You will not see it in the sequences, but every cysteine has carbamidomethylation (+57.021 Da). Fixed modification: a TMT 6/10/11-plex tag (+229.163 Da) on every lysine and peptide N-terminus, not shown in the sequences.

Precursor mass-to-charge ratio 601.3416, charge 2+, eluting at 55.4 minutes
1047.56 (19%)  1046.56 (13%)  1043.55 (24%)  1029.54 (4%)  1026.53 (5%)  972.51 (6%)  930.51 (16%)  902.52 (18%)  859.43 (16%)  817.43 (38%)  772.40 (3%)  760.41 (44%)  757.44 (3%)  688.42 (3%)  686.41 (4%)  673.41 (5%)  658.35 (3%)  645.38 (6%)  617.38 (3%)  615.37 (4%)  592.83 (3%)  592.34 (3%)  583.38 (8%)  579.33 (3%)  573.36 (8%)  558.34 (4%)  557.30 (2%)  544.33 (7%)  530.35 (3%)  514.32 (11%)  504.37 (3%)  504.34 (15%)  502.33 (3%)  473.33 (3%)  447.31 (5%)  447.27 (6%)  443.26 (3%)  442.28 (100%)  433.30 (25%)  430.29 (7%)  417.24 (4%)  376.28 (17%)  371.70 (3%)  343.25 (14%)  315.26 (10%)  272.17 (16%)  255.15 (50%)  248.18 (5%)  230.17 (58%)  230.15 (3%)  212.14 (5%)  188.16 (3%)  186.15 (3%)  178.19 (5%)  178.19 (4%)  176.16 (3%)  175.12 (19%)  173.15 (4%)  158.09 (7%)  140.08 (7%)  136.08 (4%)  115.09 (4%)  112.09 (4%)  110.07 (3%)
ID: LSNTDGLPR [confident, 99%]
Molecular formula: C48[13C]4H89N14[15N]O17
Calculated mass: 1200.6665 Da
Precursor mass error: +1.8 ppm
Share of listed intensity explained: 63%
Cleavages seen: 8 of 8
Source protein: Alpha-mannosidase 2C1 (MAN2C1, Q9NTJ4)
Organism: Homo sapiens
Measured neutral mass: 1200.669 Da
Residues the ladder does not order: none
Annotated peaks:
112.09: Imm-R-NH3
158.09: y1-NH3
175.12: y1
230.17: whole tag
255.15: y2-NH3
272.17: y2
315.26: a1
343.25: b1
430.29: b2
442.28: y4
544.33: b3
557.30: y5
592.34: parent-H2O++
592.83: parent-NH3++
617.38: a4
645.38: b4
658.35: y6
760.41: b5
772.40: y7
817.43: b6
859.43: y8
902.52: a7
930.51: b7

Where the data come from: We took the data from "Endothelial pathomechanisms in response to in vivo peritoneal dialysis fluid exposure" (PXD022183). Source species: Homo sapiens. The enzyme used for digestion was trypsin. The measurements used Q Exactive as the mass spectrometer and HCD for fragmentation.